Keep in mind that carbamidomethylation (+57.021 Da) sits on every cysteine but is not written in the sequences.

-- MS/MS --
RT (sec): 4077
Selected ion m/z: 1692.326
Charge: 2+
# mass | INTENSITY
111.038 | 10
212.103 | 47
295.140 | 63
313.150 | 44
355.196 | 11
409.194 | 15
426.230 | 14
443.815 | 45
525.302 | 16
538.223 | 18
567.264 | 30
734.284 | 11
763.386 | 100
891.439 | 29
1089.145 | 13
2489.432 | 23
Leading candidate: ENPNTIVVAGGDNYQGTAISNLTYGAPVSAMMK - 60%
Fragment ions: 763.386: y7, 212.103: int(NP), 313.150: a3, 567.264: y5, 891.439: y9, 538.223: b5-H2O, 525.302: int(PNTIV), 409.194: y3, 355.196: int(APVS)

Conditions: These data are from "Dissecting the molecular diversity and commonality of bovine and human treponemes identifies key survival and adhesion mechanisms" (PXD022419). Recorded for this sample: material: cell pellet. The digesting enzyme was trypsin. The mass spectrometer was Q Exactive.